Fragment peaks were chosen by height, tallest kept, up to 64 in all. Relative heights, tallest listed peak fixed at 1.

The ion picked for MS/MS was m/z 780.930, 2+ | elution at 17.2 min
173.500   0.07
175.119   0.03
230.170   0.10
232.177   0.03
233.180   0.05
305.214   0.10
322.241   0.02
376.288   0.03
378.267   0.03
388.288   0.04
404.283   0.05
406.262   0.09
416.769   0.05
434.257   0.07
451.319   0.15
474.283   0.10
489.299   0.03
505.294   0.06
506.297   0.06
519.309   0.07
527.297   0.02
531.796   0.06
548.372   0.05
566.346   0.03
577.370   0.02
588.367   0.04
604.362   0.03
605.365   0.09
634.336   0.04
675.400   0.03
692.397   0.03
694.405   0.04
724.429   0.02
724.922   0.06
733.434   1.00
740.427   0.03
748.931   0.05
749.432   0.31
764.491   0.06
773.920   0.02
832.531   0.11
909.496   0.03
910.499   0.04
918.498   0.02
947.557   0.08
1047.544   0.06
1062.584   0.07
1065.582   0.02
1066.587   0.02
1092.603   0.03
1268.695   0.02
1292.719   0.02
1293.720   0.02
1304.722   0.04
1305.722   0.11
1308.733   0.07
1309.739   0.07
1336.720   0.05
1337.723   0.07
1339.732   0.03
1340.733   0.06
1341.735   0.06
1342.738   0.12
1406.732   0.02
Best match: (+304.21)-TM(+15.99)VSQQDK(+304.21), 0.90
Mods: a TMTpro tag on the N-terminus, oxidation on M2 and a TMTpro tag on K8
Monoisotopic mass: 1559.8474 Da
Backbone bonds with an ion: 5 of 7
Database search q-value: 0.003
Source protein: ATP-binding cassette sub-family D member 3 (Abcd3, P16970)
Residues: 409-416
Taxon: Rattus norvegicus
Measured neutral mass: 1559.845 Da
What each peak is:
305.214: whole tag
378.267: a1
406.262: b1
451.319: y1
489.299: b2-CH4SO
566.346: y2
588.367: b3-CH4SO
675.400: b4-CH4SO
694.405: y3
748.931: precursor-CH4SO^2
909.496: y5

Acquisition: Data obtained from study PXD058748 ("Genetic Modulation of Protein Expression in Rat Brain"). The specimen is from Rattus norvegicus. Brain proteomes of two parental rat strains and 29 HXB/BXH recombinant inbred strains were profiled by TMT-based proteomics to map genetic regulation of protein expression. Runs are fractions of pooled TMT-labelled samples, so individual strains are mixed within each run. Enzymatic digestion was performed using trypsin. Note that the data were acquired on Orbitrap Fusion with HCD fragmentation.